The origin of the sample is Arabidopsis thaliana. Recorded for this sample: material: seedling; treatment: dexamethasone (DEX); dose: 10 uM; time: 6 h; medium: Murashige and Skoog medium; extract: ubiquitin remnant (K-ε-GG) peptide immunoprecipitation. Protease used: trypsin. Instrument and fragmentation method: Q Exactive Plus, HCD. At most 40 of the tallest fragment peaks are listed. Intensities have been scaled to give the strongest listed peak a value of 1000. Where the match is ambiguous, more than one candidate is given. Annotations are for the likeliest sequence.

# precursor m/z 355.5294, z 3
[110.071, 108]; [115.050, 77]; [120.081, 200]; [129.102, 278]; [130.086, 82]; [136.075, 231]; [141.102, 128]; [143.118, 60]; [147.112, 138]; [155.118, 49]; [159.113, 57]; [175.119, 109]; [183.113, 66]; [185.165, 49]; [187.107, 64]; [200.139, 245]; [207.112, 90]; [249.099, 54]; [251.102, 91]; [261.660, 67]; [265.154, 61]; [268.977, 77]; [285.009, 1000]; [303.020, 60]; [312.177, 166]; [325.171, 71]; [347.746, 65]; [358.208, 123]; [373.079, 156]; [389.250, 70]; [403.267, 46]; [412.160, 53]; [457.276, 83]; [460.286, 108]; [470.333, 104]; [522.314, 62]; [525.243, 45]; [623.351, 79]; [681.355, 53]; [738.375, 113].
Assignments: y1-H2O 129.102, y1-NH3 130.086, Y immonium 136.075, y1 147.112, a2 200.139, y4++ 312.177, y2 389.250, y3 460.286, y4 623.351, y5 738.375
Leading candidate: NLVDYAK[GG]K, 0.99
Measured neutral mass: 1063.566 Da
Order not fixed by the main ion series: N1-V3